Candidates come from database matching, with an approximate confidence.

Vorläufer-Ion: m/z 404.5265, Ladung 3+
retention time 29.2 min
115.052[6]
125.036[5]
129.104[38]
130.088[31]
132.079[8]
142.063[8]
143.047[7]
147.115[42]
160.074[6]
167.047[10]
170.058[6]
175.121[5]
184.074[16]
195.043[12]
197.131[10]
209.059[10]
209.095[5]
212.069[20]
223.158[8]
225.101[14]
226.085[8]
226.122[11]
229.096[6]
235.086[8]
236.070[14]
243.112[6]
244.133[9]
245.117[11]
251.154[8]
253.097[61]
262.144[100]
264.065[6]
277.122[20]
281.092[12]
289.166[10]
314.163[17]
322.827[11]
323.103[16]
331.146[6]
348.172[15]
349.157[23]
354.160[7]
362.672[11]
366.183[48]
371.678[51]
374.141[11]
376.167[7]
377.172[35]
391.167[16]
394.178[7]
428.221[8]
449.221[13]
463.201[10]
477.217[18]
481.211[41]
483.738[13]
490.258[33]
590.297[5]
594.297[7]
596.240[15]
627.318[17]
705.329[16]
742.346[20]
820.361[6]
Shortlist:
* NNQIDHIDDK, 99%
Theoretical neutral mass: 1210.5578 Da
Mass error: -0.1 ppm
Backbone bonds with an ion: 8 of 9
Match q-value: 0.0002
Measured neutral mass: 1210.558 Da
Residues the ladder does not order: none
Fragment matches:
262.14	y2
371.68	y6(2+)
366.18	IDH internal
147.12	y1
481.21	DHID internal
129.10	y1-H2O
377.17	y3
490.26	y4
130.09	y1-NH3
212.07	b2-NH3
742.35	y6
627.32	y5
314.16	y5(2+)
483.74	y8-NH3(2+)
362.67	y6-H2O(2+)
245.12	y2-NH3
244.13	y2-H2O
428.22	y7(2+)
229.10	b2

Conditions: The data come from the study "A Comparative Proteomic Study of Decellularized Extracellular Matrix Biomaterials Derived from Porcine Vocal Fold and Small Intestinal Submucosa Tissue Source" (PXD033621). In terms of species, the sample is from Sus scrofa. Recorded for this sample: material: small intestinal submucosa; treatment: decellularized (commercial). Proteolysis was carried out with trypsin. The mass spectrometer used for acquisition was Orbitrap Fusion.